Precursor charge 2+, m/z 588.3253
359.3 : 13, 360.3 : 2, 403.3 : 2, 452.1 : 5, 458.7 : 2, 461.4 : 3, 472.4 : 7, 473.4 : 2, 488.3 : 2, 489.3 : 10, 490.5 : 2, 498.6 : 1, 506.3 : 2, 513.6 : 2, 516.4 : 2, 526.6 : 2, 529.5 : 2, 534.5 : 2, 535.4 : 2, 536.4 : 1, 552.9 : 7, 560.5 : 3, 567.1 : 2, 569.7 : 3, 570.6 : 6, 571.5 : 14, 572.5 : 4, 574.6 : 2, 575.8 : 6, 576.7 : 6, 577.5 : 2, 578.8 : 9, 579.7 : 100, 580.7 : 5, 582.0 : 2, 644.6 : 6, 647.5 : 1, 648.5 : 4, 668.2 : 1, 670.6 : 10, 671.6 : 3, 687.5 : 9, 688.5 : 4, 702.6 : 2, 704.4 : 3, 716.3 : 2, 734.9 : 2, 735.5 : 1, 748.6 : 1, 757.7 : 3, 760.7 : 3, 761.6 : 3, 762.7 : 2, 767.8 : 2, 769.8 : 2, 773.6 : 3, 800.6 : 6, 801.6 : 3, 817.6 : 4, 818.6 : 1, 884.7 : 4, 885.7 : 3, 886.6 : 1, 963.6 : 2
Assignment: QYDVVVISPR (confidence 0.99)
Share of listed intensity explained: 62%; Protein: NADH:ubiquinone reductase (non-electrogenic) (SELMODRAFT_107483, D8S3E1); Protein positions: 49-58; Species: Selaginella moellendorffii; Order not shown by the fragments: Q1-Y2, D3-V4, S8-R10
Annotation:
* 579.7 = p-H2O++
* 571.5 = y5
* 359.3 = y3
* 670.6 = y6
* 489.3 = b4-NH3
* 687.5 = b6-NH3
* 472.4 = y4
* 800.6 = b7-NH3
* 572.5 = y5 M+1
* 884.7 = y8
* 688.5 = b6-NH3 M+1
* 817.6 = b7
* 671.6 = y6 M+1
* 801.6 = b7-NH3 M+1
* 704.4 = b6
* 506.3 = b4
* 490.5 = b4-NH3 M+1
* 360.3 = y3 M+1
* 473.4 = y4 M+1
* 818.6 = b7 M+1

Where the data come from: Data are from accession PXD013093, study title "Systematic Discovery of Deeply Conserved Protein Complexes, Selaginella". The sample under study is from Selaginella moellendorffii. The sample: run type: fraction series; material: green tissue; extract: native protein extract, size exclusion chromatography; fraction: SEC fraction 20. Protease for the digest: trypsin. Recorded on Orbitrap Fusion Lumos. The fragment scans are low resolution (about ±0.5 m/z).